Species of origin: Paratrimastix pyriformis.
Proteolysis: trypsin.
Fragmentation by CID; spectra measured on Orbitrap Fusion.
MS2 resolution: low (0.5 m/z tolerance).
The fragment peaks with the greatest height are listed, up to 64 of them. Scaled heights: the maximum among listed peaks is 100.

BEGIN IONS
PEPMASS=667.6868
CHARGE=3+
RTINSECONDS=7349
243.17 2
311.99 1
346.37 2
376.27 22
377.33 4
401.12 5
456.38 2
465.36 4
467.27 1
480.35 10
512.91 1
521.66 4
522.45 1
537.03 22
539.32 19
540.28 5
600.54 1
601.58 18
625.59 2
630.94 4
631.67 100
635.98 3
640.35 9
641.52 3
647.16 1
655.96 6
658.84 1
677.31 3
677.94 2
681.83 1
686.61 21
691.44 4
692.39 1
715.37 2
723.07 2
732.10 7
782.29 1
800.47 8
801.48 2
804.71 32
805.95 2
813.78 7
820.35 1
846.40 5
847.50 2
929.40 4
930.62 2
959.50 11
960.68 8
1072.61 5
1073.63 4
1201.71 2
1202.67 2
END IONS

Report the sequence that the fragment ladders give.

A precursor at m/z 667.6868 with charge 3+ means a neutral mass of 2000.039 Da.

The y-ion series, read from the C-terminus, with a start of 19.018 (water plus a proton):
y1 376.27: +357.25 = K(+229.16)
y2 539.32: +163.05 = Y
y3 640.35: +101.03 = T
y4 800.47: +160.12 = C(+57.02)
y5 929.40: +128.93 = E
MH+ - last y ion: 1071.65 = an unassigned stretch

b ions: N-terminus first, starting mass one proton (1.007):
b? 715.37: +714.36 = a gap that fits K(+229.16) + Q, after taking off the terminal +229.16 (order open)
b? 846.40: +131.03 = M
b? 959.50: +113.10 = L/I
b? 1072.61: +113.11 = L/I
b? 1201.71: +129.10 = E

Sequence with mass gaps: [714.36]MLLEC[+57.0215]TYK[+229.1629]. I and L are not distinguished.

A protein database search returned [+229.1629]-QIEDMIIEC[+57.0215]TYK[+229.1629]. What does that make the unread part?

714.36 = [+229.1629]-QIED (calculated 714.375)
Peptide mass: 2000.036 Da (calculated).

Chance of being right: 99%
Assigned peaks: y(1) 376.27 | y(1) isotope 377.33 | y(5)^2+ 465.36 | b(6)^2+ 480.35 | y(6)^2+ 521.66 | b(7)^2+ 537.03 | y(2) 539.32 | y(2) isotope 540.28 | b(8)^2+ 601.58 | y(3) 640.35 | y(3) isotope 641.52 | b(4) 715.37 | b(10)-H2O^2+ 723.07 | b(10)^2+ 732.10 | y(4) 800.47 | y(4) isotope 801.48 | b(11)-H2O^2+ 804.71 | b(5) 846.40 | b(5) isotope 847.50 | y(5) 929.40 | b(6) 959.50 | b(6) isotope 960.68 | b(7) 1072.61 | b(7) isotope 1073.63 | b(8) 1201.71